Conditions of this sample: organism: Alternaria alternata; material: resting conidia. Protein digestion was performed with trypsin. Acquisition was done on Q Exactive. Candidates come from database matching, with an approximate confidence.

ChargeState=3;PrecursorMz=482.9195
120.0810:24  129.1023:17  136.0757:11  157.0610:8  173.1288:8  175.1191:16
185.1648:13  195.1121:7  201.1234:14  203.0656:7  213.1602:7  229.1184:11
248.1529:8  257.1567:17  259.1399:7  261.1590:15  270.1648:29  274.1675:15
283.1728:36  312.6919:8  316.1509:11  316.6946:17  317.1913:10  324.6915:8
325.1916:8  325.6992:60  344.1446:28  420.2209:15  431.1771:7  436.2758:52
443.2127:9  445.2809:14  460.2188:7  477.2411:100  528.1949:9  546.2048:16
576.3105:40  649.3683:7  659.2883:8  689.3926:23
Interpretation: SDIDDIVLVGGSTR (confidence 80%); SEVDDIVLVGGSTR (confidence 15%)
More than one sequence is compatible with the scan.
Peaks accounted for for the leading candidate: {"175.1191": "y1", "420.2209": "y4", "477.2411": "y5", "576.3105": "y6", "689.3926": "y7", "203.0656": "b2", "316.1509": "b3", "431.1771": "b4", "546.2048": "b5", "659.2883": "b6", "259.1399": "y2-NH3", "460.2188": "y5-NH3", "528.1949": "b5-H2O", "344.1446": "int. DID", "443.2127": "int. DDIV"}